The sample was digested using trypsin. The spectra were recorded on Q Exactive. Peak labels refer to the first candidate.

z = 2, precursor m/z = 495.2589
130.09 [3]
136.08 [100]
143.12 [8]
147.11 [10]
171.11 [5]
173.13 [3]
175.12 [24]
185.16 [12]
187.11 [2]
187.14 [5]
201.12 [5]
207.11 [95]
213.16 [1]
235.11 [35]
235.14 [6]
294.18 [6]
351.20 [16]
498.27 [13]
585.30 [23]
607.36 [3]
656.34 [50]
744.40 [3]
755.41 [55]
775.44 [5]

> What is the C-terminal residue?
Lysine, written K.

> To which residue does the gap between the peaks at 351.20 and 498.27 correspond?
Spacing 147.07 -> phenylalanine (F), residue mass 147.07.

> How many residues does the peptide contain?
9 residues long.

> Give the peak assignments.
y1+ +K 147.11, y2+ +F 294.18, y3+ +G 351.20, y4+ +F 498.27, y5+ +S 585.30, y6+ +A 656.34, y7+ +V 755.41, b2+ +AY 235.11, y1-NH3+ 130.09, a2+ 207.11, VA-CO internal 143.12, VA internal 171.11, imm. Y 136.08

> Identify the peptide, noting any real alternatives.
1. AYVASFGFK (confidence 99%)

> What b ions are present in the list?
b2.